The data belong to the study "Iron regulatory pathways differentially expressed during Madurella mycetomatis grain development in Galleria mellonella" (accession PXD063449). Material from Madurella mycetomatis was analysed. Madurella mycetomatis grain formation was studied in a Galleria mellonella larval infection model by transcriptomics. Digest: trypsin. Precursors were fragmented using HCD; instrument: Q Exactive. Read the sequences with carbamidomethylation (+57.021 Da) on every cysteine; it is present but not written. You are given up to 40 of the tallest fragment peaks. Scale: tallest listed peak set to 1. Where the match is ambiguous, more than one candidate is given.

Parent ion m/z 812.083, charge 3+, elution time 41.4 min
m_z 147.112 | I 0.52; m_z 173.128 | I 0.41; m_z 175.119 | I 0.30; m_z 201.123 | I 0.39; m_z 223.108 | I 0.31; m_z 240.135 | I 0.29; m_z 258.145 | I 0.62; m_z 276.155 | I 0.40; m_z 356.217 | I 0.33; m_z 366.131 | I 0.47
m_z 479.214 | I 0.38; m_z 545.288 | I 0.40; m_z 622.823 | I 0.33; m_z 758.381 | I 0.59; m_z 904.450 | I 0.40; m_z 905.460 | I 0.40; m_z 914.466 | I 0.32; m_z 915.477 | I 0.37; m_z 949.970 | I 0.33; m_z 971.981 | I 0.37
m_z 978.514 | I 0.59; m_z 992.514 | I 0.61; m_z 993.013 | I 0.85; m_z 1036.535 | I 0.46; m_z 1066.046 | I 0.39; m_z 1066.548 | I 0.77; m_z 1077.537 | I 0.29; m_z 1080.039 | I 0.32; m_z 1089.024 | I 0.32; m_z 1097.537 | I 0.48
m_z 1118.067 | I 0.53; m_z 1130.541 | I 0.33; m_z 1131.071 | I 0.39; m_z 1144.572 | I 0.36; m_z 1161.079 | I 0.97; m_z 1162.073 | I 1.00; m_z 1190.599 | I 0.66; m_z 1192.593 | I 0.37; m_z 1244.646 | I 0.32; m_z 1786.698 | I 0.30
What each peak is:
147.112 → y1
173.128 → a2
201.123 → b2
258.145 → y2-H2O
276.155 → y2
366.131 → internal SYD
479.214 → b4
622.823 → y11 2+
758.381 → y13 2+
904.450 → y8
905.460 → y8 iso1
978.514 → y17 2+
1080.039 → b19 2+
1144.572 → b20 2+
1161.079 → y20 2+
1190.599 → b10
1244.646 → y11
Peptide call: ISYDLVIDRDSPRPGQQAFEK 90%
Calculated mass: 2433.2288 Da | Backbone bonds with an ion: 8 of 20 | Source protein: Phosphotransferase (MMYC01_204572, A0A175W621) | Residues: 271-291 | Precursor neutral mass: 2433.227 Da | Order not shown by the fragments: Y3-D4, L5-D8, R9-D10, S11-R13, P14-F19